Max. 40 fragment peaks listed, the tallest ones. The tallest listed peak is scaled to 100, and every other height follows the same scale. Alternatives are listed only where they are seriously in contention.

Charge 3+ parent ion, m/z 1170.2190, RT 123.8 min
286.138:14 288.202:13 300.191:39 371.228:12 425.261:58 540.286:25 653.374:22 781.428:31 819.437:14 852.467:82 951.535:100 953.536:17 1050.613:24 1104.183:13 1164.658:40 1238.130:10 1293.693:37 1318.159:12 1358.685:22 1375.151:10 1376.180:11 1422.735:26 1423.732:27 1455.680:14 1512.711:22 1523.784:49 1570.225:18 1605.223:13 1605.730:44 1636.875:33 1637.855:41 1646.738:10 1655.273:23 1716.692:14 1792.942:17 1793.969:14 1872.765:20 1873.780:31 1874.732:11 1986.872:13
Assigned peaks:
951.535	y8
852.467	y7
425.261	y3
1523.784	y13
1605.730	y29++ 13C
1164.658	y10
300.191	b3
1293.693	y11
1636.875	y14
781.428	y6
1873.780	b18 13C
1423.732	y12 13C
1422.735	y12
540.286	y4
1050.613	y9
653.374	y5
1872.765	b18
953.536	y17++
1792.942	y16
286.138	int(VAD)
1716.692	b16
1605.223	y29++
288.202	y2
371.228	b4
1375.151	y25++
Best hit: TVVADNC(cam)DC(cam)GASHDTLGVLTEENVVAQLDHLR
Conf.: 99%
Molecular formula: C144H234N44O54S2
Monoisotopic mass: 3507.6358 Da
Error: -0.2 ppm
Share of listed intensity explained: 76%
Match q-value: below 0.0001
Taxon: Pseudomonas aeruginosa
Residues whose order the peaks leave open: T1-V3, D5-C7, D8-T15, G17-V18, L31-R32

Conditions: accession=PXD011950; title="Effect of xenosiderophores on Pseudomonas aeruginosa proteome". Sample organism: Pseudomonas aeruginosa PAO1. Sample details: strain: PAO1; material: cell lysate; medium: iron-starvation medium. Digestion: trypsin. Instrument = Q Exactive.